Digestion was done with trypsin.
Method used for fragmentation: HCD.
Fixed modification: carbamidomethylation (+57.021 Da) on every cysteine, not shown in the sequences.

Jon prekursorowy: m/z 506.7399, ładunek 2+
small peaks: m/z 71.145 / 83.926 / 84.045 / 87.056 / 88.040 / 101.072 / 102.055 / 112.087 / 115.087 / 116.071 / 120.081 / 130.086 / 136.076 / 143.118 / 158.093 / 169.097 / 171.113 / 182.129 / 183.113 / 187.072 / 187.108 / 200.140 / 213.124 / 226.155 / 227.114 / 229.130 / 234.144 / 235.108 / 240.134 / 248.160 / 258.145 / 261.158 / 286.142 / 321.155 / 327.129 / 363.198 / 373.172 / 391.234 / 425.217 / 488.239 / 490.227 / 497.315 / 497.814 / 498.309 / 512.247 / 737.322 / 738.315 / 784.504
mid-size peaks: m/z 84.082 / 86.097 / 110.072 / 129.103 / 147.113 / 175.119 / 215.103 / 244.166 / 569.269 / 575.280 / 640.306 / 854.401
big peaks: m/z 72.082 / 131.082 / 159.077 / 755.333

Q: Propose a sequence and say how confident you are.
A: SAVDAGSSYR
Estimated probability: 0.99

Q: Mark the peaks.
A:
imm(V)	72.082
y7+	755.333
b2+	159.077
a2+	131.082
y6+	640.306
y5+	569.269
y1+	175.119
y8+	854.401
internal VD	215.103
imm(Y)	136.076
internal AV-CO	143.118
y4+	512.247
internal VD-CO	187.108
b3+	258.145
y1-NH3+	158.093
internal AV	171.113
b4+	373.172
imm(R-NH3)	112.087
internal AVD	286.142
y7-H2O+	737.322
y3+	425.217
internal DA	187.072
b3-H2O+	240.134
imm(D)	88.040
y2-NH3+	321.155

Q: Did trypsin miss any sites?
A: Zero missed sites.

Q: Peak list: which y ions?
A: y1, y3, y4, y5, y6, y7 and y8.

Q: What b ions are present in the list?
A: b2, b3 and b4.